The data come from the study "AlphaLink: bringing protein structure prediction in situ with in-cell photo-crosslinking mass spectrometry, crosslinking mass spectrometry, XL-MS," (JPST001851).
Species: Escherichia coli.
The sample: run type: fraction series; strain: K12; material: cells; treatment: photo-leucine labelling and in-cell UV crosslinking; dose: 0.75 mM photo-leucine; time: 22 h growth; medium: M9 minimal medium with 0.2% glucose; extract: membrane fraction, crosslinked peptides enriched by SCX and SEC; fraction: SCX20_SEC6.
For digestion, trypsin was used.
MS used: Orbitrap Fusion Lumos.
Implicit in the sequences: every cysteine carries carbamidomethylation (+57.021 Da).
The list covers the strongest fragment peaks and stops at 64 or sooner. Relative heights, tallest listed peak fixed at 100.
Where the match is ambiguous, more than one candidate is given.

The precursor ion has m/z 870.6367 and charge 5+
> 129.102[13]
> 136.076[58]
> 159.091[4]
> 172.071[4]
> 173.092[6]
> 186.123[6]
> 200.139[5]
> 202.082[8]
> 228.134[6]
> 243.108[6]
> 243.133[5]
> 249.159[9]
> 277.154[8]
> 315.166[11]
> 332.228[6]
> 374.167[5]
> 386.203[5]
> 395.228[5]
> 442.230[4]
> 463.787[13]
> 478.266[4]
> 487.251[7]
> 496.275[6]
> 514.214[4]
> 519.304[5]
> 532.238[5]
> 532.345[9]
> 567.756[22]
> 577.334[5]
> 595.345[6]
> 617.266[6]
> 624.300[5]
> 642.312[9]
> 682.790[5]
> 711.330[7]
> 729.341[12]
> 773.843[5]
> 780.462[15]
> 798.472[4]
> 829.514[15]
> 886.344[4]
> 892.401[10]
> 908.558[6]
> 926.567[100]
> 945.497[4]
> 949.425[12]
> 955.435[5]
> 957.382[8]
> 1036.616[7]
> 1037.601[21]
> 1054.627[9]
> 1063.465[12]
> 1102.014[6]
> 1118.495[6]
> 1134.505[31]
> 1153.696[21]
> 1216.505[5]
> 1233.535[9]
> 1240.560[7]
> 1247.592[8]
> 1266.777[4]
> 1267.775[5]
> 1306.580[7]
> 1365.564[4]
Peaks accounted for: 129.102 (y1-H2O), 136.076 (immonium Y), 172.071 (internal GN), 173.092 (internal TA), 186.123 (internal GK), 200.139 (internal NI-CO), 202.082 (internal SN), 228.134 (internal NI), 243.108 (internal QN), 249.159 (internal IY-CO), 277.154 (internal IY), 315.166 (internal SNI), 332.228 (y3), 374.167 (internal TASN), 386.203 (internal ASNI), 395.228 (internal PPTV), 442.230 (b4), 463.787 (y9++), 496.275 (internal PPTVT), 514.214 (internal PTDAE), 519.304 (y10-NH3++), 532.238 (b10++), 532.345 (y5), 567.756 (b11++), 595.345 (internal PPTVTV), 624.300 (b12++), 642.312 (b6), 711.330 (b7-H2O), 729.341 (b7), 829.514 (y8), 892.401 (b8), 908.558 (y9-H2O), 926.567 (y9), 949.425 (b9), 1036.616 (y10-H2O), 1037.601 (y10-NH3), 1054.627 (y10), 1063.465 (b10), 1134.505 (b11), 1153.696 (y11), 1240.560 (b22++), 1247.592 (b12), 1266.777 (y12), 1267.775 (y12 M+1)
Candidate: KPTDAESYGNAIYIANHQNNYDMVTASNIVQPPTVTVGKK
Confidence: 0.90
Formula: C190H298N52O63S
Explained intensity: 82%
Cleavages seen: 16 of 39
Protein: 1-acyl-sn-glycerol-3-phosphate acyltransferase (plsC, P26647)
Measured neutral mass: 4348.147 Da
Order taken from the database: K1-D4, A5-E6, Y13-D22, M23-N28, P33-V35, T36-V37, G38-K40